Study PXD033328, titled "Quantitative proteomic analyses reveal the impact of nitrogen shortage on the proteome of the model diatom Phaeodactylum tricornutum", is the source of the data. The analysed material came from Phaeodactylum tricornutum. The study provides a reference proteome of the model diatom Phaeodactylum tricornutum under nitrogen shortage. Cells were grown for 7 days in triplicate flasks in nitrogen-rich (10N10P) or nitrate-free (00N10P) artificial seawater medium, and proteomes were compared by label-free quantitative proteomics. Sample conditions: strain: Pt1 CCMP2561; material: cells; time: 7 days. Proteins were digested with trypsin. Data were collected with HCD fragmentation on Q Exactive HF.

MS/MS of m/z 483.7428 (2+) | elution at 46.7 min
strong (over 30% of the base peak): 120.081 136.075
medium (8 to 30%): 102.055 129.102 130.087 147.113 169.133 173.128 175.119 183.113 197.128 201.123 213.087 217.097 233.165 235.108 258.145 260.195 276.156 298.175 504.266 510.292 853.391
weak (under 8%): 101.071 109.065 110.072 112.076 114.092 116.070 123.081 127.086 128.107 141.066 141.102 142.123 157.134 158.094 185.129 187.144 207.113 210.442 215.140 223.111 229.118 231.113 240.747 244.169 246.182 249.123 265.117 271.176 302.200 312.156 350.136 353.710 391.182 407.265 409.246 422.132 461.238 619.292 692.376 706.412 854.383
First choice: ISFDIDEK
Posterior probability: 0.99
Alternative assignments: -
Molecular formula: C43H67N9O16 | Theoretical neutral mass: 965.4706 Da | Precursor error: +0.5 ppm | Matched intensity: 58% | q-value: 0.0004 | Protein match: SET domain-containing protein (PTTT1_LOCUS2480, A0A8J9RY90) | Protein's organism: Phaeodactylum tricornutum | Observed mass: 965.471 Da
Identified fragments: 120.081 -> immonium F; 129.102 -> y_1-18; 201.123 -> b_2; 147.113 -> y_1; 183.113 -> b_2-18; 130.087 -> y_1-17; 173.128 -> a_2; 235.108 -> internal SF; 504.266 -> y_4; 217.097 -> internal SF-18; 258.145 -> y_2-18; 853.391 -> y_7; 102.055 -> immonium E; 276.156 -> y_2; 391.182 -> y_3; 207.113 -> internal SF-28; 350.136 -> internal SFD; 619.292 -> y_5; 229.118 -> internal DI